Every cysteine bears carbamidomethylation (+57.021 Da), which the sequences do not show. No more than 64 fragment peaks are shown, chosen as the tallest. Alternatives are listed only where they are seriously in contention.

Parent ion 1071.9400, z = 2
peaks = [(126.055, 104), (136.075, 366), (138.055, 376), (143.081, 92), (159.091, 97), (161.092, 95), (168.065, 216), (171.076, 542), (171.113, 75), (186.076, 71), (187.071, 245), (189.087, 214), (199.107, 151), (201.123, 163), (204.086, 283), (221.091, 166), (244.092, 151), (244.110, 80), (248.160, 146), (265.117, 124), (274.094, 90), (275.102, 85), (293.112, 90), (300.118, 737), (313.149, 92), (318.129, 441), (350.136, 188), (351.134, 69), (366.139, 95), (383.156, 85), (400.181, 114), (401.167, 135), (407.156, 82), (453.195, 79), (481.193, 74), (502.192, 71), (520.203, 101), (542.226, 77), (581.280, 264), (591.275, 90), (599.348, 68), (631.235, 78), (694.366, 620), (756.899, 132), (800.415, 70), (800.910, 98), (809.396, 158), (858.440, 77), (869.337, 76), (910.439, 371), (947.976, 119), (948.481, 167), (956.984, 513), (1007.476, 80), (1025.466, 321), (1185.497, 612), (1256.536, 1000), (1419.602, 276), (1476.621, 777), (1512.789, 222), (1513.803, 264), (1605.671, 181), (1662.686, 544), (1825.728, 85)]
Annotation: 581.280 = y4, 694.366 = y5 +L, 809.396 = y6 +D, 910.439 = y7 +T, 1025.466 = y8 +D, 1185.497 = y9 +C, 1256.536 = y10 +A, 1419.602 = y11 +Y, 1476.621 = y12 +G, 1605.671 = y13 +E, 1662.686 = y14 +G, 189.087 = b2 +ST, 318.129 = b3 +E, 481.193 = b4 +Y, 171.076 = b2-H2O, 300.118 = b3-H2O, 520.203 = b5-H2O, 869.337 = b8-H2O, 161.092 = a2, 453.195 = a4, 187.071 = GE internal, 221.091 = YG internal, 244.092 = GEG internal, 244.110 = GW internal, 265.117 = EY-CO internal, 275.102 = EY-H2O internal, 293.112 = EY internal, 350.136 = EYG internal, 407.156 = YGEG internal, 136.075 = imm(Y), 159.091 = imm(W)
Candidate: STEYGEGYACDTDLRGWY
Est. probability: 99%
PTMs: only the fixed ones
Formula: C93H127N23O34S
Monoisotopic mass: 2141.8636 Da
Source protein: Uromodulin (UMOD, P07911)
Taxon: Homo sapiens
Measured neutral mass: 2141.865 Da

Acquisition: The sample under study is from Homo sapiens. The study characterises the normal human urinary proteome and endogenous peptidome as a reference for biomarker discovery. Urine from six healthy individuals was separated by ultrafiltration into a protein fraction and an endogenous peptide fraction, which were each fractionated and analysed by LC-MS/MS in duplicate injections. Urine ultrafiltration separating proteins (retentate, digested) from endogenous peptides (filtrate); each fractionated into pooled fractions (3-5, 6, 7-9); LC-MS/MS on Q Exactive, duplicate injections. The sample: material: urine; clinical group: healthy; extract: protein fraction (ultrafiltration retentate, digested); fraction: fraction 3-5; method: LC-MS/MS, Q Exactive. How were the ions fragmented? By HCD.